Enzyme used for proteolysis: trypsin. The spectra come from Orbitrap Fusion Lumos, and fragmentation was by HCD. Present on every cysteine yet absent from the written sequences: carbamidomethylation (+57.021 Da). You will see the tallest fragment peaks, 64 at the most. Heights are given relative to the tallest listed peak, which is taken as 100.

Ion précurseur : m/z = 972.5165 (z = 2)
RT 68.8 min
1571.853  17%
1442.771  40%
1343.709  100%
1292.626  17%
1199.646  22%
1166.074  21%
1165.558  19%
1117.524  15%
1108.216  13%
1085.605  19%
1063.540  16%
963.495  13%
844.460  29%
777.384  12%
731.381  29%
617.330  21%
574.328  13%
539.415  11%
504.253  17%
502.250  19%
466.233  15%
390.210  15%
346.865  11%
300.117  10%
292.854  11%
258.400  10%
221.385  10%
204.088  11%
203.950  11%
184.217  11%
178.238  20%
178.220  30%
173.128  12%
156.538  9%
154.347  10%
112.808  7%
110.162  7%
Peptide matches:
  ALSTEVGSNLQLNLNTNR (secure, 99%)
Formula: C80H138N26O30; Theoretical neutral mass: 1943.0072 Da; Mass error: +5.8 ppm; Bonds covered: 9 of 17; Neutral mass: 1943.018 Da
Peaks accounted for: 390.210 (y3), 502.250 (b5), 504.253 (y4), 617.330 (y5), 731.381 (y6), 844.460 (y7), 963.495 (precursor-H2O 2+), 1085.605 (y9), 1199.646 (y10), 1343.709 (y12), 1442.771 (y13)